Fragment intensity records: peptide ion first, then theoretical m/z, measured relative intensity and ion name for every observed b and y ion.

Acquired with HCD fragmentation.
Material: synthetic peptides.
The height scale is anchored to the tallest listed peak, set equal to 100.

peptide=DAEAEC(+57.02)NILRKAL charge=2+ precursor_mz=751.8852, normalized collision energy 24
187.071(11) b2
203.139(4) y2
316.114(18) b3
331.234(9) y3
387.151(12) b4
487.335(13) y4
494.292(3) y8++
516.194(9) b5
558.813(5) y9++
586.772(6) b10++
594.332(26) y10++
600.419(11) y5
650.819(8) b11++
658.853(16) y11++
676.224(2) b6
686.338(100) b12++
694.372(32) y12++
713.503(4) y6
790.267(3) b7
827.546(8) y7
903.351(6) b8
987.577(17) y8
1016.435(3) b9
1116.619(10) y9
1172.536(11) b10
1187.656(6) y10
1300.631(2) b11
1316.699(1) y11

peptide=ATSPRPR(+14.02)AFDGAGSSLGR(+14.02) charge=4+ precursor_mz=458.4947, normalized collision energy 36
173.092(11) b2
180.124(1) y3++
189.135(20) y1
223.640(1) y4++
246.156(95) y2
267.156(1) y5++
359.240(55) y3
390.727(2) b7++
426.246(1) b8++
446.272(43) y4
513.278(4) b5
533.304(13) y5
548.281(5) b17+++
553.629(2) y16+++
557.294(100) b10++
585.804(84) b11++
587.311(2) y17+++
590.326(17) y6
621.323(19) b12++
649.834(35) b13++
693.350(6) b14++

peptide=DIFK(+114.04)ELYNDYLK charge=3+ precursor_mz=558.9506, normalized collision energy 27
147.113(4) y1
229.118(17) b2
260.197(3) y2
376.187(2) b3
408.200(4) y6++
423.260(4) y3
538.287(4) y4
650.333(19) y9++
652.330(17) y5
723.867(100) y10++
747.367(4) b5
815.393(25) y6
860.451(4) b6
928.477(9) y7
1057.520(18) y8

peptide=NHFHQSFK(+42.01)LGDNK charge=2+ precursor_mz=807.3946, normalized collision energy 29
147.113(8) y1
252.109(100) b2
261.156(62) y2
399.178(62) b3
433.204(42) y4
534.754(27) b8++
536.236(16) b4
546.288(38) y5
664.295(26) b5
681.844(8) y11++
716.394(15) y6
750.373(28) y12++
863.462(9) y7
950.494(27) y8
1068.501(30) b8
1078.553(33) y9
1181.585(27) b9
1215.612(57) y10
1353.633(16) b11
1362.680(32) y11

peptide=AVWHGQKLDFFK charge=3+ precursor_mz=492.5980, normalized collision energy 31
147.113(22) y1
171.113(23) b2
294.181(18) y2
335.184(1) y5++
357.192(2) b3
399.231(2) y6++
404.217(2) b7++
441.250(23) y3
460.759(3) b8++
491.771(18) y8++
494.251(4) b4
518.272(4) b9++
556.277(22) y4
560.301(90) y9++
591.806(4) b10++
653.341(100) y10++
669.361(19) y5
679.331(10) b6
702.875(17) y11++
797.456(9) y6
807.426(4) b7
925.514(3) y7
982.536(41) y8
1119.595(4) y9

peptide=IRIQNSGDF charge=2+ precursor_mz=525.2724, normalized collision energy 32
166.086(70) y1
270.192(13) b2
281.113(20) y2
313.193(2) b5++
338.135(2) y3
356.709(3) b6++
383.277(6) b3
425.167(2) y4
511.335(27) b4
539.210(2) y5
625.378(26) b5
712.410(11) b6
769.432(33) b7
884.458(100) b8
936.453(2) y8

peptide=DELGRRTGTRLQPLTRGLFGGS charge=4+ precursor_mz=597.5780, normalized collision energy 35
106.050(100) y1
163.071(67) y2
245.077(67) b2
364.196(33) b6++

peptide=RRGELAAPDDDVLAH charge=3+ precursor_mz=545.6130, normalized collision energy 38
156.077(69) y1
227.114(20) y2
250.140(5) b4++
306.682(2) b5++
340.198(3) y3
342.201(6) b6++
377.720(8) b7++
441.204(2) y8++
483.759(17) b9++
541.273(16) b10++
598.786(100) b11++
648.321(13) b12++
683.395(1) b6
704.863(7) b13++
740.381(2) b14++
754.432(2) b7

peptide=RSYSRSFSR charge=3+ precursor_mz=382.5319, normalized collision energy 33
175.119(50) y1
244.140(17) b2
262.151(27) y2
325.672(18) b5++
326.680(4) y5++
369.188(9) b6++
370.196(7) y6++
407.204(24) b3
409.219(32) y3
442.722(12) b7++
451.728(26) y7++
486.238(26) b8++
494.236(27) b4
495.244(100) y8++
496.251(72) y4

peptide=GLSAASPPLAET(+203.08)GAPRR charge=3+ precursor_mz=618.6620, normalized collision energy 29
171.113(19) b2
175.119(4) y1
258.145(9) b3
329.182(4) b4
400.219(5) b5
487.251(3) b6
635.841(16) y10++
684.367(100) y11++
727.884(97) y12++
763.402(90) y13++
798.921(37) y14++
842.437(86) y15++
860.458(2) y6

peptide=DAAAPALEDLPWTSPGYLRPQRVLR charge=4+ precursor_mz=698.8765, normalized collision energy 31
175.119(4) y1
187.071(58) b2
258.108(100) b3
329.146(22) b4
452.274(5) y11+++
481.284(3) y12+++
514.967(2) y13+++
576.993(2) y14+++
609.344(32) y15+++
647.039(9) y16+++
677.907(18) y11++
685.381(4) y17+++
721.423(14) y12++
728.396(9) y18+++
766.090(10) y19+++
771.947(20) y13++
789.769(7) y20+++
822.120(46) y21+++
845.799(5) y22+++
864.986(11) y14++
869.478(2) y23+++
913.513(85) y15++
970.055(15) y16++
1027.568(11) y17++
1092.090(9) y18++
1148.632(7) y19++
1184.150(3) y20++

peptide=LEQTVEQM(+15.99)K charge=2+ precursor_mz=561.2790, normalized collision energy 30
147.113(12) y1
243.134(97) b2
294.148(28) y2
325.663(6) y5++
371.193(29) b3
376.186(3) y6++
422.207(36) y3
440.216(31) y7++
472.240(9) b4
504.737(6) y8++
551.249(95) y4
571.309(4) b5
650.318(53) y5
751.365(100) y6
879.424(81) y7
1008.467(25) y8

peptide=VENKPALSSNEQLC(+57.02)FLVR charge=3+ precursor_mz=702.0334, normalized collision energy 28
175.119(23) y1
229.118(23) b2
274.187(23) y2
343.161(6) b3
347.689(10) y5++
387.271(18) y3
404.231(5) y6++
468.260(3) y7++
471.256(5) b4
520.772(3) b10++
534.340(35) y4
585.293(24) b11++
639.346(7) b6
649.323(13) b12++
694.370(100) y5
705.865(6) b13++
752.430(23) b7
807.455(74) y6
817.422(10) y14++
839.462(12) b8
926.494(12) b9
935.513(40) y7
938.491(10) y16++
1003.012(3) y17++
1040.537(9) b10
1064.556(15) y8
1169.580(12) b11
1178.599(5) y9
1410.722(2) b13